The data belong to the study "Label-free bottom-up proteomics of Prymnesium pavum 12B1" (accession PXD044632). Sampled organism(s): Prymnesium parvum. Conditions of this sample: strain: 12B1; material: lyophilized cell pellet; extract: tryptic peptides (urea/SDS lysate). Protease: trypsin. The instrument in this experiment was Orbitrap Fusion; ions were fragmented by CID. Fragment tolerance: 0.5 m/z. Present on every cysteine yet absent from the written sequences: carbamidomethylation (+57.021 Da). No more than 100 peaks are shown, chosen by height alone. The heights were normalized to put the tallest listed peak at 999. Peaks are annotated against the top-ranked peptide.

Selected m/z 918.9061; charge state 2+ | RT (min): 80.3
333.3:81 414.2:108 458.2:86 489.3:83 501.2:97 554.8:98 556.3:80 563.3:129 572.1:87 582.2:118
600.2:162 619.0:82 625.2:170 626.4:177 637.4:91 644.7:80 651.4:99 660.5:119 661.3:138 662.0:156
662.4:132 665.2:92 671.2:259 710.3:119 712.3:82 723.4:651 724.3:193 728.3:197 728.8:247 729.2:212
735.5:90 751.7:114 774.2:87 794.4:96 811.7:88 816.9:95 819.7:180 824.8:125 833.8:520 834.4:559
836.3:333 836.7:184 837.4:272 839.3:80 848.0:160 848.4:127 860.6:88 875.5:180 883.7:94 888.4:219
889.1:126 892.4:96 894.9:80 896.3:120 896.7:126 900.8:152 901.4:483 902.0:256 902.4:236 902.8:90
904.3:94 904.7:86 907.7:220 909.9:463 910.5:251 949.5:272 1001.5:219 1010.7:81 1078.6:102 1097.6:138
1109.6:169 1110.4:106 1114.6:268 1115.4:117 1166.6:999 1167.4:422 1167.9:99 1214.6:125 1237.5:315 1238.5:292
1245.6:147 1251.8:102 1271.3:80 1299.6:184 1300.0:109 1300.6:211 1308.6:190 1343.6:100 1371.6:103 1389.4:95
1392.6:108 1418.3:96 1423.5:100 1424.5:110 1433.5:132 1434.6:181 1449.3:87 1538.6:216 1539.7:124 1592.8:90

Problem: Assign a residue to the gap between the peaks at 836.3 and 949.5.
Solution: Gap 113.2: leucine or isoleucine (L/I), residue mass 113.1.

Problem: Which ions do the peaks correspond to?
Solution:
mz,ion
333.3,y3
414.2,b5
563.3,y5
582.2,b7-H2O
600.2,b7
671.2,b8
710.3,b9-H2O
723.4,y6
724.3,y6 isotope
728.3,b9
836.3,y7
848.0,y16^2+
888.4,b10
909.9,precursor-H2O^2+
949.5,y8
1001.5,b11
1109.6,y9
1110.4,y9 isotope
1114.6,b12
1115.4,b12 isotope
1166.6,y10
1167.4,y10 isotope
1237.5,y11
1238.5,y11 isotope
1308.6,y12
1371.6,b14-H2O
1423.5,y13
1424.5,y13 isotope
1538.6,y14
1539.7,y14 isotope

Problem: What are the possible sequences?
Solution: AAGVDDAAGCLLCDDSVK - 0.99